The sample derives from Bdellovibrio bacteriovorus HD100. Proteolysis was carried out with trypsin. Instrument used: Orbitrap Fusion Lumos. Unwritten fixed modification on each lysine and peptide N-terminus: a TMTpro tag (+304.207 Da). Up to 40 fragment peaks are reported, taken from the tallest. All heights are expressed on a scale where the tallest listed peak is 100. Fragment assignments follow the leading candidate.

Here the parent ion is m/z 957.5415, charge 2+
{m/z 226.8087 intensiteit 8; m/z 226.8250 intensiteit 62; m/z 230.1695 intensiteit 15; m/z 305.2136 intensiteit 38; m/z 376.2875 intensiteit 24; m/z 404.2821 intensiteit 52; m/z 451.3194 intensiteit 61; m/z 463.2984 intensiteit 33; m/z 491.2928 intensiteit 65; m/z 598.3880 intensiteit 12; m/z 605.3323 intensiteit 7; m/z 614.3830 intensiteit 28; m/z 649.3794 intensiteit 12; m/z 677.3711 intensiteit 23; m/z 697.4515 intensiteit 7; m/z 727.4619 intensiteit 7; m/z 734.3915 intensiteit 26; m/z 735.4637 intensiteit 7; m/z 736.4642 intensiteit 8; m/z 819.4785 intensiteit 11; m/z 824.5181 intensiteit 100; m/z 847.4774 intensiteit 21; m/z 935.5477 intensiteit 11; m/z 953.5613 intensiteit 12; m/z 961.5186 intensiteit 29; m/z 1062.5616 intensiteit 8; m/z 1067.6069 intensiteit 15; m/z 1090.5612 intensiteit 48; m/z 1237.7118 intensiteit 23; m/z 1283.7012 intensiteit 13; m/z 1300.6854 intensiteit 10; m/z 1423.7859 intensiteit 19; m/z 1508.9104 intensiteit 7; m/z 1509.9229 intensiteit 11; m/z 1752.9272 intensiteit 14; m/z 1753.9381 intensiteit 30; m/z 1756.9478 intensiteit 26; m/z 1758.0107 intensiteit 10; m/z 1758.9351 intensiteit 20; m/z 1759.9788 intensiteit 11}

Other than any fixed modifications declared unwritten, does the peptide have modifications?
The answer is no.

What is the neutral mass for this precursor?
It is 1913.068 Da, since (m/z − 1.00728) × 2 gives that value.

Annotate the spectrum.
451.3194 y1+; 614.3830 y2+; 727.4619 y3+; 824.5181 y4+; 953.5613 y5+; 1067.6069 y6+; 1237.7118 y8+; 1423.7859 y9+; 491.2928 b1+; 677.3711 b2+; 734.3915 b3+; 847.4774 b4+; 961.5186 b5+; 1090.5612 b6+; 935.5477 y5-H2O+; 463.2984 a1+; 649.3794 a2+; 819.4785 a4+; 1062.5616 a6+; 305.2136 intact tag

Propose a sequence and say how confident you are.
WWGLNEPLYK - 99%

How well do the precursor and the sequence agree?
The theoretical m/z is 957.5421, which gives an error of -0.6 ppm.

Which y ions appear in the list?
y1, y2, y3, y4, y5, y6, y8 and y9.

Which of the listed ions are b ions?
b1, b2, b3, b4, b5 and b6.